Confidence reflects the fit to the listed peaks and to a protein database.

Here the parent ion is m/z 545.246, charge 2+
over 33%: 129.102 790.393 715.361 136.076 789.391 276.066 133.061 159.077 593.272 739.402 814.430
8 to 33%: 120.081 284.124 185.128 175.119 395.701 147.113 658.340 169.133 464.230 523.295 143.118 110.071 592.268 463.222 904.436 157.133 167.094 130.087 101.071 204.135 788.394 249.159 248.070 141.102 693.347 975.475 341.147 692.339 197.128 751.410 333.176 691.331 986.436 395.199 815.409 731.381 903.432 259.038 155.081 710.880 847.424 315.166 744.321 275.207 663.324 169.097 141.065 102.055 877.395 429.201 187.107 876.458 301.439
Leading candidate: DC(cam)VGPEVE(cam)K
P(correct): 75%
Runners-up: another sequence or form, probability 25%
Peak assignments: imm(E) at 102.055, y1-H2O at 129.102, y1-NH3 at 130.087, y1 at 147.113, a2 at 248.070, b2 at 276.066, y2-H2O at 315.166, y2 at 333.176, y5 at 658.340, y6 at 715.361, y7 at 814.430

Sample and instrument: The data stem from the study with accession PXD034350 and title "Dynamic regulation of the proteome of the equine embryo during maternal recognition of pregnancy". Sample source (organism): Equus caballus. Sample details: material: embryo (conceptus). Digestion of the proteins employed trypsin. Data were collected with HCD fragmentation on Q Exactive HF.